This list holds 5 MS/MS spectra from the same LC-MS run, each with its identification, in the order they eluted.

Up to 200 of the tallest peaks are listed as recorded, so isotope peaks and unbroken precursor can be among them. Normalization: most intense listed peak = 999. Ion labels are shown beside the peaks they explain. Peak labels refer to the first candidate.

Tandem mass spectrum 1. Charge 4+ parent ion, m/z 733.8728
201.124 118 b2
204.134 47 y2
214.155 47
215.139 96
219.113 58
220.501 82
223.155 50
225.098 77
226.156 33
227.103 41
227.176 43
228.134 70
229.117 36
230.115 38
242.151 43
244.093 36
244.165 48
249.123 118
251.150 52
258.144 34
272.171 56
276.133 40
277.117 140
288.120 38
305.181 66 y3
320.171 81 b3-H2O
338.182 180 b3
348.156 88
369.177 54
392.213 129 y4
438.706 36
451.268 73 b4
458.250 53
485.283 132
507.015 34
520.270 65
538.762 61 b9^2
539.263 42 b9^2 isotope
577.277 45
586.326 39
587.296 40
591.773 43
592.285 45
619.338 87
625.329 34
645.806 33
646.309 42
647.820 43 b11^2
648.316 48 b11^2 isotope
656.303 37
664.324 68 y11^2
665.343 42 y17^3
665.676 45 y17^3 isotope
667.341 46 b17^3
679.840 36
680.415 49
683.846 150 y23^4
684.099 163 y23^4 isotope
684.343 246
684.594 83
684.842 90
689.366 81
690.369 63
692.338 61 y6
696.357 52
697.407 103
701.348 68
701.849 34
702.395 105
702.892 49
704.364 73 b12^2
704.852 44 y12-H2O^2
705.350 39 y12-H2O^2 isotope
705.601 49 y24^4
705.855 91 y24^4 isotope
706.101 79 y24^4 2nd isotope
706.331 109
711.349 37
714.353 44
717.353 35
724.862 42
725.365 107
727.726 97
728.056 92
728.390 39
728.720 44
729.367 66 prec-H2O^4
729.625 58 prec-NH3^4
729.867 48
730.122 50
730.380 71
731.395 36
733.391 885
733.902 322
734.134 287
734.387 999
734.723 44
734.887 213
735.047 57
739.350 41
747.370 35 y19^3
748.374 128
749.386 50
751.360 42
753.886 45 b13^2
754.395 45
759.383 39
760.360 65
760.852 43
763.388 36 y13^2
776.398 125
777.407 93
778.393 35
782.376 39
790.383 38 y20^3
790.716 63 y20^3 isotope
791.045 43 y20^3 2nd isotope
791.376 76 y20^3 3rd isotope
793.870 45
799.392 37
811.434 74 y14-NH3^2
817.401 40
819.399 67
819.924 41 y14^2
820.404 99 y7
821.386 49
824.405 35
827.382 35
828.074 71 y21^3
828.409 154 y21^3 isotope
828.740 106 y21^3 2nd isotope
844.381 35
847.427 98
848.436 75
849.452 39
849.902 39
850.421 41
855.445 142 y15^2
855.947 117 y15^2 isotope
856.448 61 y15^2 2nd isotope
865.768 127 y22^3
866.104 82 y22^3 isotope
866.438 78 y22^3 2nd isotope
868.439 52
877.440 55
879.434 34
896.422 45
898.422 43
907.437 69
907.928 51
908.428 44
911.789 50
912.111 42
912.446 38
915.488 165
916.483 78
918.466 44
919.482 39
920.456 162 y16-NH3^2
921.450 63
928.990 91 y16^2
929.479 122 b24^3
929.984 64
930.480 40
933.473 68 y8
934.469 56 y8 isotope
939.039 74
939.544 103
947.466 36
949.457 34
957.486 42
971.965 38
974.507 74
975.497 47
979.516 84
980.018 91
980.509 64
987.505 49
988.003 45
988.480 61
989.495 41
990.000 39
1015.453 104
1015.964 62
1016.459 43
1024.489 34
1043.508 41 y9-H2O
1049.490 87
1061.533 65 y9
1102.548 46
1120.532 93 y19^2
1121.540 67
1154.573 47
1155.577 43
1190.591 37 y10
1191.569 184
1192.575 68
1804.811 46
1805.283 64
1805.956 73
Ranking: {"LSHILEMDHFALVVHEQIQYHSTGK": "very high"}
Matched intensity: 27%
Bond coverage: 22 of 24
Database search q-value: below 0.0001
Apparently also in the isolation window: FEAAETLEEAAMR, charge 2, m/z 734.34; its peaks: b2 277.117, b3 348.156, y5 577.277, y7 819.399, y9 1049.490, y11 1191.569

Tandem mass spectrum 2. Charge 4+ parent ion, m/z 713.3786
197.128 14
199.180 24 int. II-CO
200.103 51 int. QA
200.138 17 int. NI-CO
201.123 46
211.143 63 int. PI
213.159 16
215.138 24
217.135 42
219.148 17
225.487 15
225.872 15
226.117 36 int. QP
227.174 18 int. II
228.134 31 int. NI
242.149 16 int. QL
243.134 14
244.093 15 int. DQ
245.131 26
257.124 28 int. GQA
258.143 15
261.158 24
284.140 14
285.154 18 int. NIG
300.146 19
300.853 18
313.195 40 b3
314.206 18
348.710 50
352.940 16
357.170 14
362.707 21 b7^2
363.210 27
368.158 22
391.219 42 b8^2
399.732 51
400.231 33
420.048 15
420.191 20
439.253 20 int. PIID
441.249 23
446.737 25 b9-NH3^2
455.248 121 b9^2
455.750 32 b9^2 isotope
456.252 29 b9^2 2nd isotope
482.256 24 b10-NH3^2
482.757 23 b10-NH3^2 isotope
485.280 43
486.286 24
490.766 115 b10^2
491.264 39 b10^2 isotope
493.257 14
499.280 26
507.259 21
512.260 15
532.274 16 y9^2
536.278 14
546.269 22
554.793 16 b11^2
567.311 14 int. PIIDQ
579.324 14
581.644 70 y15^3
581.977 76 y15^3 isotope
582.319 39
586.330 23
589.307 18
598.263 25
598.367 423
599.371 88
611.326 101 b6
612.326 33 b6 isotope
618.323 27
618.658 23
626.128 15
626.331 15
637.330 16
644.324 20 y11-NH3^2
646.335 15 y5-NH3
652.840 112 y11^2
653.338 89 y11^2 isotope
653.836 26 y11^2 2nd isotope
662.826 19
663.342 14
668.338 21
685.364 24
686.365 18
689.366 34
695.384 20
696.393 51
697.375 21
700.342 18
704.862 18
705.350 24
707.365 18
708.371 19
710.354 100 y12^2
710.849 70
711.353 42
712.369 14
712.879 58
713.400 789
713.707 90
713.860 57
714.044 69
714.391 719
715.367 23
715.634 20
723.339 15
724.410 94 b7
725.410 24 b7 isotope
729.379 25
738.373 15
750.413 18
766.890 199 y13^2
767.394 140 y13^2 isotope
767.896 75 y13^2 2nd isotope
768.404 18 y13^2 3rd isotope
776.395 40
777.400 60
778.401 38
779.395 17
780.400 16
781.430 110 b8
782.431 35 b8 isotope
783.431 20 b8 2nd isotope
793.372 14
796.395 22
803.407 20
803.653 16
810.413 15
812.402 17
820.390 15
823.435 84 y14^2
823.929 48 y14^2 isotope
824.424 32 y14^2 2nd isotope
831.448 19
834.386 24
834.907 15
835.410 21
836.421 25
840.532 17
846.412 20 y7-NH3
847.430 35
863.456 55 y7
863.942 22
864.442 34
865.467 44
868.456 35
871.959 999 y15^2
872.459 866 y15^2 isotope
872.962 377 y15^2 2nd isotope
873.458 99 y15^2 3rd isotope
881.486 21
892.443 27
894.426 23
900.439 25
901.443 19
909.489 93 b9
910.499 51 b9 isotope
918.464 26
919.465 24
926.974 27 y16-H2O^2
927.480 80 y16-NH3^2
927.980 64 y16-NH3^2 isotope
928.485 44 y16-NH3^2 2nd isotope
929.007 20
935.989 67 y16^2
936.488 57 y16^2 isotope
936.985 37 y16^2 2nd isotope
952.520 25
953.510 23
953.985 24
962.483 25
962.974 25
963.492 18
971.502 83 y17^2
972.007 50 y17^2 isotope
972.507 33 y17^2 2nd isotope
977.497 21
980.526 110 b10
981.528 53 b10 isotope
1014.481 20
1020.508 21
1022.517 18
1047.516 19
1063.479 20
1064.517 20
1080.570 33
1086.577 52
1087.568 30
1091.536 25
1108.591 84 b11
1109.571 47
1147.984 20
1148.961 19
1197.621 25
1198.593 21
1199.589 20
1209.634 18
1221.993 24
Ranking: {"VGRPSNIGQAQPIIDQLAEEARAFNR": "very high"}
Matched intensity: 52%
Bond coverage: 13 of 25
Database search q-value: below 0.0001

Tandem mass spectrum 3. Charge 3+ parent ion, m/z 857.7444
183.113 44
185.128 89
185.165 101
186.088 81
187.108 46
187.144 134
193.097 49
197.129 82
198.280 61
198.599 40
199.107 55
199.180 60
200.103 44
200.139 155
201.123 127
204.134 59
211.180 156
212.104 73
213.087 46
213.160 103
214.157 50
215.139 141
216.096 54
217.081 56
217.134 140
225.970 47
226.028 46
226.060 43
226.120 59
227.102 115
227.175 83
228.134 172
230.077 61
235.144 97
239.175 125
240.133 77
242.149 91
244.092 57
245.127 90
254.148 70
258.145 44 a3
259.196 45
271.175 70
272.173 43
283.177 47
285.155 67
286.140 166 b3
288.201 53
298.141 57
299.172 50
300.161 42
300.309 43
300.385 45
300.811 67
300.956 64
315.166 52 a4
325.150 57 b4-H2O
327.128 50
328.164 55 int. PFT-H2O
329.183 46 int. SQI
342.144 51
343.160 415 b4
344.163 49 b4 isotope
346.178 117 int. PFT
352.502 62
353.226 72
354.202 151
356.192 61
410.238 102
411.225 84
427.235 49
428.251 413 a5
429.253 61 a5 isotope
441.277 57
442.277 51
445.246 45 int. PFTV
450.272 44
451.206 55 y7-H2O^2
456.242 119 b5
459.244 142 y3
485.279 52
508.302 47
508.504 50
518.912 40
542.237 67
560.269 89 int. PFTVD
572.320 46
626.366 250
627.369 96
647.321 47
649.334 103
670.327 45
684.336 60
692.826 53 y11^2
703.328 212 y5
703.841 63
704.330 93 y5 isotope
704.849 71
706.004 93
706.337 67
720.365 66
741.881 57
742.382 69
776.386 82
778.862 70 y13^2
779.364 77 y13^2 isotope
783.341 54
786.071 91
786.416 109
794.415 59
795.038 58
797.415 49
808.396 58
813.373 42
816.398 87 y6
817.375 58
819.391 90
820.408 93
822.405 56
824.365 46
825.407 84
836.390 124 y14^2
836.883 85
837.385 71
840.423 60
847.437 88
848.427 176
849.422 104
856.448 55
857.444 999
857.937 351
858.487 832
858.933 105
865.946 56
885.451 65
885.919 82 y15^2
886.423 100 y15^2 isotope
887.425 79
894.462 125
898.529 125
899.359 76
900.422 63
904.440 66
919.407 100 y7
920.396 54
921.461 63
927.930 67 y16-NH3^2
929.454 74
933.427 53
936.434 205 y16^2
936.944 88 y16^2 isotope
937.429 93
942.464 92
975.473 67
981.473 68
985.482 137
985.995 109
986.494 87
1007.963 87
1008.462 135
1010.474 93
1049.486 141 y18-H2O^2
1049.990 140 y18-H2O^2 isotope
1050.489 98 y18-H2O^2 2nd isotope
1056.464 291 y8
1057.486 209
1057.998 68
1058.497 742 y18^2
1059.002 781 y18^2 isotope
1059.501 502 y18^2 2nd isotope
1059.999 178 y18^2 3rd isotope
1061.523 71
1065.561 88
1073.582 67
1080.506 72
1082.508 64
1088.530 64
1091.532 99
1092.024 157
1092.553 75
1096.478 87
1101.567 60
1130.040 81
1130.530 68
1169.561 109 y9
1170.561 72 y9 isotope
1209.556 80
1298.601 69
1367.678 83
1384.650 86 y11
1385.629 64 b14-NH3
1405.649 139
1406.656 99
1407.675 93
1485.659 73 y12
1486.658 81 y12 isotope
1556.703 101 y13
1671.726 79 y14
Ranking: {"GLDGIPFTVDATSQIHCIEDFHR": "very high"}
Matched intensity: 33%
Bond coverage: 15 of 22
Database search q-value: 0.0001

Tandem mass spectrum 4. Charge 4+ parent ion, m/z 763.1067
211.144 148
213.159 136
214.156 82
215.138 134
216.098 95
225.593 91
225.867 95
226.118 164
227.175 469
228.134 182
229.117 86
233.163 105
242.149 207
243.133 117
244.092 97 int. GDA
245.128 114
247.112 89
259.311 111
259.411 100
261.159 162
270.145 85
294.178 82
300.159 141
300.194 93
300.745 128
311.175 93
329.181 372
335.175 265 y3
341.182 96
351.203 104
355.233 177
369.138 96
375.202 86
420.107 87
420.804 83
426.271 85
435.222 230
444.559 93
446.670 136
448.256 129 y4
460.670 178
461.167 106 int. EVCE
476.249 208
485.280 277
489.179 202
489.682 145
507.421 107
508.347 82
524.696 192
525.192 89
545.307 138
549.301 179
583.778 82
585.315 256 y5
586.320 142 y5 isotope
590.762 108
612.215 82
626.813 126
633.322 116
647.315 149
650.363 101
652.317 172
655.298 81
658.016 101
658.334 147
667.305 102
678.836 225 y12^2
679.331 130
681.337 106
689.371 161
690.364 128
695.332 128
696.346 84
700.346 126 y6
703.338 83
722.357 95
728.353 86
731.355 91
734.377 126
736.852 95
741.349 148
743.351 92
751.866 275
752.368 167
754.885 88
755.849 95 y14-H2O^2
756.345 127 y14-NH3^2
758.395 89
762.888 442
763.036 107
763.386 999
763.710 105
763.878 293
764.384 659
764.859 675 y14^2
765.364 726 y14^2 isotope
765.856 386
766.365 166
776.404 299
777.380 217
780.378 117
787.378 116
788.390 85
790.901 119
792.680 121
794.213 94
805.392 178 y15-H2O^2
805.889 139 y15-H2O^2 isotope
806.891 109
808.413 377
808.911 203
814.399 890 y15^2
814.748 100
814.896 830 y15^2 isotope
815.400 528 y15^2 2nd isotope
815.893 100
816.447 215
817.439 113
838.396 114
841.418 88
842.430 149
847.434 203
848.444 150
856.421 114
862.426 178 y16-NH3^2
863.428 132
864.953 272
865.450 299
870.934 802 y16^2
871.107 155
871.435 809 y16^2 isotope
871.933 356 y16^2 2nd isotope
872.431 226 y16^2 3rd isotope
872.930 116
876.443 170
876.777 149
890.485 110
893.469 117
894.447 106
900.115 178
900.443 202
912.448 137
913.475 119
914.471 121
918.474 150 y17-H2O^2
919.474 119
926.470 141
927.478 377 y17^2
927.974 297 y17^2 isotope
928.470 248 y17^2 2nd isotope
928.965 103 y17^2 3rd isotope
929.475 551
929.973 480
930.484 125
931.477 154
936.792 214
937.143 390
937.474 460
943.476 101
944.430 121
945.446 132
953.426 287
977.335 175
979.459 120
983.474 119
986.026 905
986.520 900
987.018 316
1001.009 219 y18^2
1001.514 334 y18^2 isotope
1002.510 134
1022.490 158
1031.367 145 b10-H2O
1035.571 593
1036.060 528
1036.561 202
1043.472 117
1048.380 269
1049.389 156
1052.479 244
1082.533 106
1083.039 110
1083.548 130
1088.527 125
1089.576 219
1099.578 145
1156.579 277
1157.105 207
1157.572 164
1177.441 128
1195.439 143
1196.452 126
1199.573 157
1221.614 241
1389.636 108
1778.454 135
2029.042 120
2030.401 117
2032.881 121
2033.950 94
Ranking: {"[-17.0265]-QM[+15.9949]EVCEVCGAFLIVGDAQSRVDDHLMGK": "high"}
Matched intensity: 24%
Bond coverage: 10 of 27
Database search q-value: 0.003

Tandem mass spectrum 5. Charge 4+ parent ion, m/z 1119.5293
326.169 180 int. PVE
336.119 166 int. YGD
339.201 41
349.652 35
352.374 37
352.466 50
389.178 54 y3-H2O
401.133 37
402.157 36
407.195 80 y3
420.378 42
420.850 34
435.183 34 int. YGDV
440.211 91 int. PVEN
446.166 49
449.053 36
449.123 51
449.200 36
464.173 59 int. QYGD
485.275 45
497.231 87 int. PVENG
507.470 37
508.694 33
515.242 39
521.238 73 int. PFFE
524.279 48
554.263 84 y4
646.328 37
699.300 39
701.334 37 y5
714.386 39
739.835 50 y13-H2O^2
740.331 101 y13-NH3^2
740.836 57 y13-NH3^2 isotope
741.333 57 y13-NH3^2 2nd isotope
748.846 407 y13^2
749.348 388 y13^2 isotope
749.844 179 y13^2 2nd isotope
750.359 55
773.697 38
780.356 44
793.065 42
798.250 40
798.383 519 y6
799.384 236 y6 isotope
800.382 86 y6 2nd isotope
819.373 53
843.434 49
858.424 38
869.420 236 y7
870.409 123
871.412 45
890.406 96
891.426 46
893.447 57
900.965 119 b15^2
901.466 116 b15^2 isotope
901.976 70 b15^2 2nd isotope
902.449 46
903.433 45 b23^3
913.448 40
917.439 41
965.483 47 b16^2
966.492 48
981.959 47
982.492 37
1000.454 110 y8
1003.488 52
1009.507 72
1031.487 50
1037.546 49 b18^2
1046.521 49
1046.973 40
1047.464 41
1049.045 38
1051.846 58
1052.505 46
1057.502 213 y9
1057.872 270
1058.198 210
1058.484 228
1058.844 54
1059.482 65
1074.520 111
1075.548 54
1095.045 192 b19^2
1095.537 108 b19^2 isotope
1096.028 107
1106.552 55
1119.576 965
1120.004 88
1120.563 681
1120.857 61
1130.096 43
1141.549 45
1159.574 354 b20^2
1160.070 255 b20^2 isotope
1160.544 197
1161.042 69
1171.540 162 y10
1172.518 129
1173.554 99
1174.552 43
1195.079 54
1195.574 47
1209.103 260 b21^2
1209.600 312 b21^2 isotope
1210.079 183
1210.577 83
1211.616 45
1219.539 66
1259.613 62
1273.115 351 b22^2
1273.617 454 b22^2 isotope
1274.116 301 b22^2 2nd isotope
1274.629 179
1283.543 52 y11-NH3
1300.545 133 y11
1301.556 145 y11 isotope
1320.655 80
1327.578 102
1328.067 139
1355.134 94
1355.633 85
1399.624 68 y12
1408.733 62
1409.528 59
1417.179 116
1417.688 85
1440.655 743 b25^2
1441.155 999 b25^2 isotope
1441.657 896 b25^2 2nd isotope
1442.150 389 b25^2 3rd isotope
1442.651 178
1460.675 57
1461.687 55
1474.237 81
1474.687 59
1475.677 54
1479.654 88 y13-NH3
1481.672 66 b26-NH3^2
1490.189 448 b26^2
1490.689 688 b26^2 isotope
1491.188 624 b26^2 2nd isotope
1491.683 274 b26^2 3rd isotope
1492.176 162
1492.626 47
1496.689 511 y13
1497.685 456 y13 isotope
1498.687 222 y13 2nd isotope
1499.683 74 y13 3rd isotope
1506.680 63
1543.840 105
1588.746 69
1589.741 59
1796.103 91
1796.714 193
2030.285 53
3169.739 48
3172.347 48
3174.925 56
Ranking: {"LISEIEYRLERSPVDESGDEVQYGDVPVENGMAPFFEMK": "very high"}
Matched intensity: 61%
Bond coverage: 20 of 38
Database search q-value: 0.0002

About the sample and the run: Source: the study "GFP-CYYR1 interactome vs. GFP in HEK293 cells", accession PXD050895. Sample organism: Homo sapiens. GFP-Trap pull-down from transfected HEK293 lysates, on-bead trypsin/LysC digestion, C18 StageTip desalting; nanoLC (50 cm C18, 91 min gradient) on Q Exactive HF-X, data-dependent top-20 HCD, label-free quantification. Experimental condition: strain: HEK293; material: cell lysate; extract: GFP-Trap affinity pull-down. Digestion was done with trypsin. These are HCD spectra acquired on Q Exactive HF-X.